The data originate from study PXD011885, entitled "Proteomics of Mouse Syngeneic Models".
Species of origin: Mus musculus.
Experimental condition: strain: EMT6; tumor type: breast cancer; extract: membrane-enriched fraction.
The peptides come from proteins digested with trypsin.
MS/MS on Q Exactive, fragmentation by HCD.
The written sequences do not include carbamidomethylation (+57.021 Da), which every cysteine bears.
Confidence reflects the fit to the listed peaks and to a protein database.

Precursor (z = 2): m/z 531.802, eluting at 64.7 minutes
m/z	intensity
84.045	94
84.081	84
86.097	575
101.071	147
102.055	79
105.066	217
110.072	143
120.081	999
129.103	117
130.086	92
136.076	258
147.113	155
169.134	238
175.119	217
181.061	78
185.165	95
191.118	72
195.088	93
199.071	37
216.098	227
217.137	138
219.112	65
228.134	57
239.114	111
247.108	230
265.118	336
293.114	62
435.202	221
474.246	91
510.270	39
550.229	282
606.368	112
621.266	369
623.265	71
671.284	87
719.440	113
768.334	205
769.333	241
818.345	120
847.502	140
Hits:
- SQQIFQAIK (confidence 0.98)
Cleavages seen: 4 of 8
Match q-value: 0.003
Neutral mass: 1061.589 Da
Termini: one end was not made by the enzyme
Residues whose order the peaks leave open: S1-Q2, F5-I8
Assigned peaks: F immonium at 120.08, L/I immonium at 86.10, b(2) at 216.10, y(1) at 147.11, Q immonium at 101.07, y(7) at 847.50, y(1)-H2O at 129.10, y(6) at 719.44, y(5) at 606.37, Q-NH3 immonium at 84.05, y(1)-NH3 at 130.09, K-NH3 immonium at 84.08, b(2)-NH3 at 199.07